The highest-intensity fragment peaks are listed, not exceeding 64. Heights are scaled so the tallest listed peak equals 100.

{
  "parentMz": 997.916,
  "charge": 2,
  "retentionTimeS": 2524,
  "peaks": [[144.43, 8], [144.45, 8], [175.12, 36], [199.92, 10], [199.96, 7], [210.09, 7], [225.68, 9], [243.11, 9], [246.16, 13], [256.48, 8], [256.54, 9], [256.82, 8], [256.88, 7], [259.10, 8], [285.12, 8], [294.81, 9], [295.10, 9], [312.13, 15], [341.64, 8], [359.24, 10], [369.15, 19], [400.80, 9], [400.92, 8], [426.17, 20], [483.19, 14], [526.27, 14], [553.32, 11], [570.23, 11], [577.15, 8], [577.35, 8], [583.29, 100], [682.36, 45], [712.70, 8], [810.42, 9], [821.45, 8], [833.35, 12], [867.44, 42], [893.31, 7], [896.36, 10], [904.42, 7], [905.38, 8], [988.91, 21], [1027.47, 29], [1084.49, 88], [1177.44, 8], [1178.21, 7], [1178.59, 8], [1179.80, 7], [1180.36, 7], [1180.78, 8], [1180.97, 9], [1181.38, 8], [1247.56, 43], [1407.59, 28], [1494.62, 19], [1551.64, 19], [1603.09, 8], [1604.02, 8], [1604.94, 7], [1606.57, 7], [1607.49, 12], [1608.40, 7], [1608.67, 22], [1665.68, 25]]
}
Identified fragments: {"y1 +R": 175.12, "y2 +A": 246.16, "y3 +L": 359.24, "y5 +GH": 553.32, "y6 +E": 682.36, "y7 +Q": 810.42, "y8 +G": 867.44, "y9 +C[+57.0215]": 1027.47, "y10 +G": 1084.49, "y11 +Y": 1247.56, "y12 +C[+57.0215]": 1407.59, "y13 +S": 1494.62, "y14 +G": 1551.64, "y15 +G": 1608.67, "y16 +G": 1665.68, "y16^2": 833.35, "y18^2 +GS": 905.38, "b4": 243.11, "y18-H2O^2": 896.36, "b5-H2O": 312.13, "b6-H2O": 369.15, "b7-H2O": 426.17, "b8-H2O": 483.19, "b9-H2O": 570.23, "b11-H2O": 893.31, "p-H2O^2": 988.91, "GSGG internal": 259.10}
Proposed sequence: GGAGSGGGSC[+57.0215]YGC[+57.0215]GQEGHLAR, probability 0.75 / none of these, probability 0.25
Observed mass: 1993.817 Da

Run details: The sample was prepared from Phaffia rhodozyma. The sample: strain: CBS 6938; material: cells; time: 12 h culture; extract: K-ε-GG ubiquitin remnant peptide enrichment. The peptides result from digestion with trypsin. Data were collected with HCD fragmentation on Q Exactive HF-X.